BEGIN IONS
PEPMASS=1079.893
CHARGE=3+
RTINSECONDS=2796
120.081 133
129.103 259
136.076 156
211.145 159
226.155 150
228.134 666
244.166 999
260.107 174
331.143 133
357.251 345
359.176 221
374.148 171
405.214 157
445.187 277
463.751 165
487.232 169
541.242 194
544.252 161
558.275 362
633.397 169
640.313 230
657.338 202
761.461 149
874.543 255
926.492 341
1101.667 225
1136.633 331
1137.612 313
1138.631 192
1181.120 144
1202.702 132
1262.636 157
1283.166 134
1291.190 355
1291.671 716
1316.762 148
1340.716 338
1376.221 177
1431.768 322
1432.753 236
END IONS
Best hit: LNMQAVGYSASKLDDNVDNTNILQYIIPK - 99%
PTMs: none; Molecular formula: C142H229N37O47S; Calculated monoisotopic mass: 3236.6387 Da; Bond coverage: 17 of 28; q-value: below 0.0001; Species: Cellulophaga lytica; Neutral mass: 3236.657 Da
Labelled peaks: 244.166 y2 | 357.251 y3 | 633.397 y5 | 761.461 y6 | 874.543 y7 | 1101.667 y9 | 1202.702 y10 | 1316.762 y11 | 1431.768 y12 | 1137.612 y20^2+ | 1181.120 y21^2+ | 1262.636 y22^2+ | 1340.716 y24^2+ | 1376.221 y25^2+ | 228.134 b2 | 359.176 b3 | 487.232 b4 | 558.275 b5 | 657.338 b6 | 129.103 y1-H2O | 226.155 y2-H2O | 541.242 b5-NH3 | 640.313 b6-NH3 | 211.145 int(IP) | 260.107 int(MQ) | 331.143 int(MQA) | 374.148 int(NMQ) | 405.214 int(LQY) | 445.187 int(NMQA) | 136.076 immonium Y

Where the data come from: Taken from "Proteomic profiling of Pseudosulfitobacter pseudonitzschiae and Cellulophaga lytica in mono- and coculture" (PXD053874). The study covers Cellulophaga lytica and Pseudosulfitobacter pseudonitzschiae. The sample: material: cells from agar colonies; medium: RMAR agar (1.2% agar). Proteolysis was carried out with trypsin. Fragment spectra were generated by HCD and measured on Orbitrap Exploris 480.